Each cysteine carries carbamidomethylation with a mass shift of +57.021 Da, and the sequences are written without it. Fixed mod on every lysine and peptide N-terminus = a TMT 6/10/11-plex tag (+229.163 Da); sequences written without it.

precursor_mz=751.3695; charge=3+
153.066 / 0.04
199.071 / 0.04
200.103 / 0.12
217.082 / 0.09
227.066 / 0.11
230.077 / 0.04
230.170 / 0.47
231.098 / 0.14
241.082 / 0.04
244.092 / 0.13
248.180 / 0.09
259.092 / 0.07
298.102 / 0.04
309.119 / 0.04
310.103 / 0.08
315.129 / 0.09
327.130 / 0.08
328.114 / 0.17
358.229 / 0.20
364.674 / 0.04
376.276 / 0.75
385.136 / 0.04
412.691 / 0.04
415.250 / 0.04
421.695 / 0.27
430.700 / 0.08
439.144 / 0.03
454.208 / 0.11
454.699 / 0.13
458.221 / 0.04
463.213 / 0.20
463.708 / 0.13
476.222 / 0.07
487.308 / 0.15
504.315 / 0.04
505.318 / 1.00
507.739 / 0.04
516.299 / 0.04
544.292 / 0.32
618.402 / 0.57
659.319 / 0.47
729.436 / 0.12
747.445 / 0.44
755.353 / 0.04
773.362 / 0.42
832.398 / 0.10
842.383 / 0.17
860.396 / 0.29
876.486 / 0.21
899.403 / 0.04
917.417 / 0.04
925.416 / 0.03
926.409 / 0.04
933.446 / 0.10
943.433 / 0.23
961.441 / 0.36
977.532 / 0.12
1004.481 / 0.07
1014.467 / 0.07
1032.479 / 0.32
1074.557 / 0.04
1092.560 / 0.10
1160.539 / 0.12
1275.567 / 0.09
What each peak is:
- internal DT-H2O, 199.071
- internal AQ, 200.103
- internal DT, 217.082
- internal DN, 230.077
- tag ion, 230.170
- internal TE, 231.098
- internal EE-H2O, 241.082
- internal QD, 244.092
- internal EE, 259.092
- internal AQD, 315.129
- b1, 358.229
- y1, 376.276
- b2, 415.250
- y2-H2O, 487.308
- y2, 505.318
- a3, 516.299
- b3, 544.292
- y3, 618.402
- b4, 659.319
- y4-H2O, 729.436
- y4, 747.445
- b5-H2O, 755.353
- b5, 773.362
- a6, 832.398
- b6-H2O, 842.383
- b6, 860.396
- y5, 876.486
- a7, 933.446
- b7-H2O, 943.433
- b7, 961.441
- y6, 977.532
- a8, 1004.481
- b8-H2O, 1014.467
- b8, 1032.479
- y7-H2O, 1074.557
- y7, 1092.560
- b9, 1160.539
- b10, 1275.567
Candidate: QGEDNSTAQDTEELEK
ID confidence: confident, 99%
Modifications: only the fixed ones
Formula: C86[13C]8H152N22[15N]2O39
Precursor error: +0.4 ppm
Intensity explained: 80%
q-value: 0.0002
Observed mass: 2251.087 Da
Residues the ladder does not order: none

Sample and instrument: The sample was taken from Homo sapiens. The sample was digested using trypsin. Tandem mass spectra were obtained on Q Exactive by means of HCD fragmentation.